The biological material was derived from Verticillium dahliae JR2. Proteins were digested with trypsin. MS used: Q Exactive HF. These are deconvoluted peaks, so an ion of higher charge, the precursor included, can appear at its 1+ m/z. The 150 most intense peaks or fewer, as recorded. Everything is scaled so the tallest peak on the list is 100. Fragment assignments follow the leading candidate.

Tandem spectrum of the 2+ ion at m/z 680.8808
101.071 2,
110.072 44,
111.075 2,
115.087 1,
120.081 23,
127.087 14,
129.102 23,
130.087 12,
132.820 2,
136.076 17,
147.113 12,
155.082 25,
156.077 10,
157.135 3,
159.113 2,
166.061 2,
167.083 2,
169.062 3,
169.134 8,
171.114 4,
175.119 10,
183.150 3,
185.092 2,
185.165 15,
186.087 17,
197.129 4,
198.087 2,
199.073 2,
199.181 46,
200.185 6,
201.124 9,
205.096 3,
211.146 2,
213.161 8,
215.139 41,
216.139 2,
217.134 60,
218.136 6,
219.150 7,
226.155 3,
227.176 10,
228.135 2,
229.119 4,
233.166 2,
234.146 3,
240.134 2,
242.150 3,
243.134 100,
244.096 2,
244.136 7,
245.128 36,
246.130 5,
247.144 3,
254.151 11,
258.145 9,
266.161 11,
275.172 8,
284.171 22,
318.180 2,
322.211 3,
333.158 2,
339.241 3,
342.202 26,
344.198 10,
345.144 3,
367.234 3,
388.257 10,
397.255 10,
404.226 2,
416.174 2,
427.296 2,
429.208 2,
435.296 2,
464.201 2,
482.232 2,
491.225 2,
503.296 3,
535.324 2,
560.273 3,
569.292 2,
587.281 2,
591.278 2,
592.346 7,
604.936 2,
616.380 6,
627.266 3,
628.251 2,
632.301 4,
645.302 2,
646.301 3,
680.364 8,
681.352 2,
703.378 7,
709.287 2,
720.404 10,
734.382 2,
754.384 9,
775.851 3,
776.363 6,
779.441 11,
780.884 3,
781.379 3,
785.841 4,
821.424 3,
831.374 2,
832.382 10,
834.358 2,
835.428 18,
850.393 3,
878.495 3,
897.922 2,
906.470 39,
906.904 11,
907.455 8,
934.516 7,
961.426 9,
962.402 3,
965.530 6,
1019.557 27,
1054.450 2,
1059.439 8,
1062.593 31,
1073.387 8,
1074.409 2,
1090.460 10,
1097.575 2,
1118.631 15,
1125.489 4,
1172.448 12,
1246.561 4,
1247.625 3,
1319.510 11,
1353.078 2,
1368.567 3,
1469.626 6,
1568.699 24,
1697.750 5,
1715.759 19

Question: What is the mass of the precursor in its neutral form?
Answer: The m/z less the proton mass (1.00728), all multiplied by 2, is 1359.747 Da.

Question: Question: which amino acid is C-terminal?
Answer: Lysine, symbol K.

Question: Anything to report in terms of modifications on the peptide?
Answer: None.

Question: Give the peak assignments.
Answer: y1 at 147.113; y2 at 275.172; y3 at 388.257; y4 at 535.324; y5 at 592.346; y6 at 720.404; y7 at 835.428; y8 at 906.470; y9 at 1019.557; y10 at 1118.631; b2 at 243.134; b3 at 342.202; y1-H2O at 129.102; y1-NH3 at 130.087; y2-NH3 at 258.145; y6-NH3 at 703.378; a2 at 215.139; GFL internal at 318.180; QGF internal at 333.158; Q immonium at 101.071; F immonium at 120.081; b2 isotope at 244.136

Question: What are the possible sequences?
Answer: IEVIADQGFLQK, fairly confident, 90%